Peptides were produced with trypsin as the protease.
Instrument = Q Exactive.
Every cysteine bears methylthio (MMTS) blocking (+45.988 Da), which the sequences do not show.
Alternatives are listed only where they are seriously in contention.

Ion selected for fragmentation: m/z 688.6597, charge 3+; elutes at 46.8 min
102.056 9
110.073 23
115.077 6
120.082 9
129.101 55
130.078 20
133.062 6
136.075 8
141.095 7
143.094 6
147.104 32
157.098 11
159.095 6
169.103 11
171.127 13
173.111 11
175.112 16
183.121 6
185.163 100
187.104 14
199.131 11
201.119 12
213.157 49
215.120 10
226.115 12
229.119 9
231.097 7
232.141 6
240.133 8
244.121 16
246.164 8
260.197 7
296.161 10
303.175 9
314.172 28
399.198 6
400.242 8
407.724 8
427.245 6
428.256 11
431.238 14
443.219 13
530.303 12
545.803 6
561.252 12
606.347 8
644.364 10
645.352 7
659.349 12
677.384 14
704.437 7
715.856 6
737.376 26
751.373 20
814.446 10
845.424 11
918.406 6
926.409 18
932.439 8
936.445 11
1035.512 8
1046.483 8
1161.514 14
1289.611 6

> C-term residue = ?
Arginine, i.e. R.

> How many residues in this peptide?
A total of 19 residues.

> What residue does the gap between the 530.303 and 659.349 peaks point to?
The residue matching the gap of 129.046 is glutamate (E), residue mass 129.043.

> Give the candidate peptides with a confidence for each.
VLGDNEFKDNSGEEVQAGR
Match confidence: very strong, 99%
Could also be: n/a

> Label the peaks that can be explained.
[(102.06, "imm. E"), (120.08, "imm. F"), (185.16, "a2"), (213.16, "b2"), (232.14, "y2"), (303.18, "y3"), (431.24, "y4"), (443.22, "b8-H2O++"), (530.30, "y5"), (659.35, "y6"), (845.42, "y8"), (926.41, "y17++"), (932.44, "y9"), (1046.48, "y10"), (1161.51, "y11"), (1289.61, "y12")]

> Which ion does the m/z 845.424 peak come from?
m/z 845.424, ion y8, the last 8 residues (GEEVQAGR), charge 1+.